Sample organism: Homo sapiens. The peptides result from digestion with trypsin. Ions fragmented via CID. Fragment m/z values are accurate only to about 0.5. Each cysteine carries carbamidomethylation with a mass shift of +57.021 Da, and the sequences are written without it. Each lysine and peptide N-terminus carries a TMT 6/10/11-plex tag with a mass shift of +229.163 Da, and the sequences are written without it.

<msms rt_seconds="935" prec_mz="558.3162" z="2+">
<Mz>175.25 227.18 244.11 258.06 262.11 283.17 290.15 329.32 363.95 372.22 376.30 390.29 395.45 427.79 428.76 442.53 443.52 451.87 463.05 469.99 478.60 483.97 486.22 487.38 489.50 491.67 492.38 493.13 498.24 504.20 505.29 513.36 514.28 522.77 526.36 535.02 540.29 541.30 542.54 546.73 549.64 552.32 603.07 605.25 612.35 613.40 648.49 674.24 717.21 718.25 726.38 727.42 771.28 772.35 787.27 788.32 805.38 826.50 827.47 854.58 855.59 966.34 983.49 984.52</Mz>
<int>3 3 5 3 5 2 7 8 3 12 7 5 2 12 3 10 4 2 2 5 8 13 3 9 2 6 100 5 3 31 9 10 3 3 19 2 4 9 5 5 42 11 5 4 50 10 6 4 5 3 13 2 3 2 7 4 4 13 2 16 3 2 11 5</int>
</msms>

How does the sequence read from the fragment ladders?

The 2+ precursor ion, m/z 558.3162, has neutral mass 1114.618 Da.

y ions, from the C-terminus, starting at water plus a proton (19.018):
y2 262.11: +243.09 = a gap that fits D + Q, or E + N, or G + W, or R + S (order open)
y3 390.29: +128.18 = Q
y4 504.20: +113.91 = N
y6 674.24: +170.04 = a gap that fits A + V, or G + L/I (order open)
y7 787.27: +113.03 = L/I
Subtract the last y ion from the whole peptide (MH+): 328.36 = V with the terminal +229.16

The b-ion series, read from the N-terminus, with a start of 1.007 (one proton):
b1 329.32: +328.31 = V with the terminal +229.16
b2 442.53: +113.21 = L/I
b3 513.36: +70.83 = A
b4 612.35: +98.99 = V
b5 726.38: +114.03 = N
b6 854.58: +128.20 = Q
b7 983.49: +128.91 = E
Delta (MH+ - H2O - last b): 114.12 = N

The spectrum is assigned to VLAVNQEN, calculated mass 1114.619 Da. The steps do not tell L from I, so the letters chosen there are not shown by the ladders.

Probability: 99%
Fragment assignments: y2-H2O 244.11; y2 262.11; b1 329.32; y3-H2O 372.22; y3 390.29; b2 442.53; b2 isotope 443.52; y4-H2O 486.22; y4 504.20; y4 isotope 505.29; b3 513.36; b3 isotope 514.28; prec-H2O++ 549.64; b4 612.35; b4 isotope 613.40; y6 674.24; b5 726.38; b5 isotope 727.42; y7 787.27; y7 isotope 788.32; a6 826.50; b6 854.58; b6 isotope 855.59; b7 983.49; b7 isotope 984.52